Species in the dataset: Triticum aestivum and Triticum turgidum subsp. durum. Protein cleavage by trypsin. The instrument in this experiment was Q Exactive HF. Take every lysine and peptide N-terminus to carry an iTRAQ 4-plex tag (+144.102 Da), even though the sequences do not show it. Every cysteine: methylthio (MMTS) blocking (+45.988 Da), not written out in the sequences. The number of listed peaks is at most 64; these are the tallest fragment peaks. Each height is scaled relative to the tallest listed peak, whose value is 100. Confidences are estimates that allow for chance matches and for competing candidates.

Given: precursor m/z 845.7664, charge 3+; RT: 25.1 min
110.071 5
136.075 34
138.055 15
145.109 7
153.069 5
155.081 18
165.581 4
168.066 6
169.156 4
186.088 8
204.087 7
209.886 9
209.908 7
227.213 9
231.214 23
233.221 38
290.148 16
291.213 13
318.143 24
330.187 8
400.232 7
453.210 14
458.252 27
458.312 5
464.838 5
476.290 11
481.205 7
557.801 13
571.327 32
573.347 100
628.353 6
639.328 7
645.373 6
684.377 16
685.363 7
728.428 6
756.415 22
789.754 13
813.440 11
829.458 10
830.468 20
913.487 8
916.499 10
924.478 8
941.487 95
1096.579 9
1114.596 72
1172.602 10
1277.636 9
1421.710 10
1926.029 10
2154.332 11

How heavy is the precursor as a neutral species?
Take the m/z, subtract 1.00728, multiply what remains by 3, and you get 2534.277 Da.

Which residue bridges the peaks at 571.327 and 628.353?
The peaks are 57.026 apart, matching glycine (G) with residue mass 57.021.

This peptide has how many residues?
The peptide is 21 residues long.

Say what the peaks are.
136.075 = Imm-Y, 145.109 = tag ion, 155.081 = internal-PG, 186.088 = internal-GQ, 291.213 = y(1), 318.143 = internal-PGY, 330.187 = b(2), 458.252 = b(3), 476.290 = y(3), 481.205 = internal-PGYY, 557.801 = y(9)(2+), 571.327 = b(4), 573.347 = y(4), 628.353 = b(5), 639.328 = y(10)(2+), 684.377 = y(5)-NH3, 756.415 = b(6), 813.440 = b(7), 829.458 = y(6), 916.499 = y(7), 924.478 = b(8)-NH3, 941.487 = b(8), 1096.579 = y(9)-H2O, 1114.596 = y(9), 1277.636 = y(10), 1421.710 = b(12)

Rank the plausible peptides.
GQQLGQGQPGYYPTSQQPGQK (0.99)

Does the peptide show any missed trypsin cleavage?
It has none.

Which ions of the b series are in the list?
b2, b3, b4, b5, b6, b7, b8 and b12.